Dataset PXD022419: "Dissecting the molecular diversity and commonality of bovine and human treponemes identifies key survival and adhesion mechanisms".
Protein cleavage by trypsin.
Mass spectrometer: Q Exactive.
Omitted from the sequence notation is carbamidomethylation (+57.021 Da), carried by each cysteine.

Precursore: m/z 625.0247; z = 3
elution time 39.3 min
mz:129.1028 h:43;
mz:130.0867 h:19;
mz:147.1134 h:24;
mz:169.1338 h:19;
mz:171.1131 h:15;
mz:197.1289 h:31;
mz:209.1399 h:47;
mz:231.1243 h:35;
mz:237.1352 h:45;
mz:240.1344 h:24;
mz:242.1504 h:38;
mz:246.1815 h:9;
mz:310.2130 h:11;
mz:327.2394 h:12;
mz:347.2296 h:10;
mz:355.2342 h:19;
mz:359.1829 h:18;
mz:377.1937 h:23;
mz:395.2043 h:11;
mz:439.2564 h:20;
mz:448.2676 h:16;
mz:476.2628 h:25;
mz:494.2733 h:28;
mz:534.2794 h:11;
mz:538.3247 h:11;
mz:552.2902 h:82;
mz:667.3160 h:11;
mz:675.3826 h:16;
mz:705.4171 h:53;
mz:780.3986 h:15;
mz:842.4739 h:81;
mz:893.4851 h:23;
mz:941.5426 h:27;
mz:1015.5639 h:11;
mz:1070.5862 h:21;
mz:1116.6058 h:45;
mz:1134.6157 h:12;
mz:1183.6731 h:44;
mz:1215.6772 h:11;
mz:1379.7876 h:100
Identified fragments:
y1 +K	147.1134
y2 +V	246.1815
y3 +T	347.2296
y7	705.4171
y8 +H	842.4739
y9 +V	941.5426
y10 +E	1070.5862
y11 +I	1183.6731
y13 +PV	1379.7876
b3 +EKH	395.2043
b4 +V	494.2733
y1-18	129.1028
y1-17	130.0867
b2-18	240.1344
b3-18	377.1937
b4-18	476.2628
internal VP-28	169.1338
internal VP	197.1289
internal HV-28	209.1399
internal HV	237.1352
internal PVI	310.2130
internal PVIE	439.2564
internal PVIEV	538.3247
internal PVIEVH	675.3826
Best candidate: EKHVPVIEVHGTTVTVK (0.99)
Modified residues: none
Elemental formula: C84H141N23O25
Calculated monoisotopic mass: 1872.0469 Da
Explained intensity: 66%
Source protein: Desulfoferrodoxin (dfx, A0A0B7GX85)
Protein positions: 48-64
Precursor neutral mass: 1872.052 Da
Order not shown by the fragments: E1-H3, P5-V6, G11-V14